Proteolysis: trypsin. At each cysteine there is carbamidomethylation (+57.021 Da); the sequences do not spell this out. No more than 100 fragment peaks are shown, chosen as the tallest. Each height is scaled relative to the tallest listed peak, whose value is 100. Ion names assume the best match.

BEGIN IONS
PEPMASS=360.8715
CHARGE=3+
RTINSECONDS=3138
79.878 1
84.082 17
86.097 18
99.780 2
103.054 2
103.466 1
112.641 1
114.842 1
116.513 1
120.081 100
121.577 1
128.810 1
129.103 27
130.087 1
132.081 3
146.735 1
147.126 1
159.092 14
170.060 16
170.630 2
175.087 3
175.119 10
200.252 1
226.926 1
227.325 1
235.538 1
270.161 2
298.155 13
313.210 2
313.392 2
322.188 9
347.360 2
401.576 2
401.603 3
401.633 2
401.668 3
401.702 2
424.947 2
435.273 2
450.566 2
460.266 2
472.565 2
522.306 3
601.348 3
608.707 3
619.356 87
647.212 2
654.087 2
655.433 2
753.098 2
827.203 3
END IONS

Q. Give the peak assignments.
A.
mz,ion
120.081,immonium F
619.356,y5+
86.097,immonium L/I
84.082,immonium K-NH3
159.092,immonium W
175.119,y1+
322.188,y2+
601.348,y5-H2O+
522.306,y4+
435.273,y3+

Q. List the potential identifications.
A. FWKPSIFR (0.99)

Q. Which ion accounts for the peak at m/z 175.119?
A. The peak at m/z 175.119 is y1+: the last residue (R), charge 1+.

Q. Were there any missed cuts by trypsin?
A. None present.